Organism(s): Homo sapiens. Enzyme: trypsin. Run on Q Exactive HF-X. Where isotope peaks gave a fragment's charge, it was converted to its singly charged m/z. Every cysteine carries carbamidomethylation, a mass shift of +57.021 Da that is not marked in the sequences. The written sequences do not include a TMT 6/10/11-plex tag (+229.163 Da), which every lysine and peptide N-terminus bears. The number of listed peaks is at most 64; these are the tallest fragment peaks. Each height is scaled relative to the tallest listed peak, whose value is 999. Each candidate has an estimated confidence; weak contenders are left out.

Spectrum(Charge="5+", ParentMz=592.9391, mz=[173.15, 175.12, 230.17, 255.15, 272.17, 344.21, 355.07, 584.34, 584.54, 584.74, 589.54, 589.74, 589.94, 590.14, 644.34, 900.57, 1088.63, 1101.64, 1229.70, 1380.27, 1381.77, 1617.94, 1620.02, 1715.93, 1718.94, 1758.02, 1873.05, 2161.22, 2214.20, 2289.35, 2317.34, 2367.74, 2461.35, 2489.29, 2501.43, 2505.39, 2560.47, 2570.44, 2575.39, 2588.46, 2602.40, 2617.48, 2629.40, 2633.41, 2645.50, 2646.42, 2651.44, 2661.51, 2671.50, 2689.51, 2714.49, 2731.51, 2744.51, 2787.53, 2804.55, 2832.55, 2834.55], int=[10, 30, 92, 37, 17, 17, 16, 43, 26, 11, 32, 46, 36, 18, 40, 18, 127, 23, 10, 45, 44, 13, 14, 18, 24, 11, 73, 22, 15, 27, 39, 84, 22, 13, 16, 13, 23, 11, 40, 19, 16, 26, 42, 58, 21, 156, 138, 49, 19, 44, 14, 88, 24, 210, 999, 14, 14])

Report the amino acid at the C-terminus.
Arginine (R).

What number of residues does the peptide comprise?
Length: 19 residues.

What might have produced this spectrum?
NAQKSNQNGKDSKPSSTPR
Match probability: 99%

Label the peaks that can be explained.
y8 1088.63
tag ion 230.17
b11 1873.05
a17 2661.51
precursor-NH3^5+i 589.74
b17 2689.51
y6 644.34
b13 2317.34
y2-NH3 255.15
precursor-NH3^5+2i 589.94
precursor-NH3^5 589.54
y1 175.12
a13 2289.35
y18 2617.48
b6 1101.64
a16 2560.47
b17-H2O 2671.50
b16 2588.46
b4 900.57
precursor-NH3^5+3i 590.14
b1 344.21
y2 272.17
b15 2501.43
y11 1617.94
b16-H2O 2570.44
b10 1758.02
b7 1229.70

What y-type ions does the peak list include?
y1, y2, y6, y8, y11 and y18.

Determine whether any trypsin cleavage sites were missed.
The missed-cleavage count is 2, with no cut after K4 and K10.

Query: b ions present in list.
b1, b4, b6, b7, b10, b11, b13, b15, b16 and b17.

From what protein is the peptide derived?
Nucleophosmin (NPM1, P06748), residues 203 to 221.